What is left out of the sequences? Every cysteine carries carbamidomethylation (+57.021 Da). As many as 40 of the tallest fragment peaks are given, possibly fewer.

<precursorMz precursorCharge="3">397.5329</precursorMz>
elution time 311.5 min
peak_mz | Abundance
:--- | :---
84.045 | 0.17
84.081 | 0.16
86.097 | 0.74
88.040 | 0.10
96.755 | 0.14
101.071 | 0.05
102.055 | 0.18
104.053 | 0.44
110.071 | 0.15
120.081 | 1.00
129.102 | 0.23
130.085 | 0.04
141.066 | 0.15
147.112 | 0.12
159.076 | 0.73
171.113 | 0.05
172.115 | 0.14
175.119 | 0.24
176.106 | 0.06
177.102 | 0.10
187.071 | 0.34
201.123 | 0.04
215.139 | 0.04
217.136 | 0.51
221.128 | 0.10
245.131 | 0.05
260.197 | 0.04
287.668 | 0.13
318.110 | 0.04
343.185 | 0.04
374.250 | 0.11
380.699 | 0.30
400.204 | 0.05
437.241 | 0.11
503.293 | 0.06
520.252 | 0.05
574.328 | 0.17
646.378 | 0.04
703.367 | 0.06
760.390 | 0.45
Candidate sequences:
- DAMIGEAEAKR (0.99)
Modified residues: none | Precursor error: +0.6 ppm | Bond coverage: 8 of 10 | Protein match: Band 7 domain-containing protein (TRIADDRAFT_21614, B3RP39) | Position in protein: 177-187 | Measured neutral mass: 1189.577 Da
Peak identities: E-H2O immonium (84.045); K-NH3 immonium (84.081); L/I immonium (86.097); a1 (88.040); E immonium (102.055); M immonium (104.053); a2 (159.076); IG internal (171.113); y1 (175.119); b2 (187.071); MI-CO internal (217.136); MI internal (245.131); y5(2+) (287.668); b3 (318.110); y6-H2O(2+) (343.185); y3 (374.250); y7(2+) (380.699); y8(2+) (437.241); y4 (503.293); y5 (574.328); y6 (703.367); y7 (760.390)

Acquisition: This one is from Trichoplax sp. H2. Sample conditions: material: whole animals. Proteins were digested with trypsin. Acquired on Q Exactive with HCD.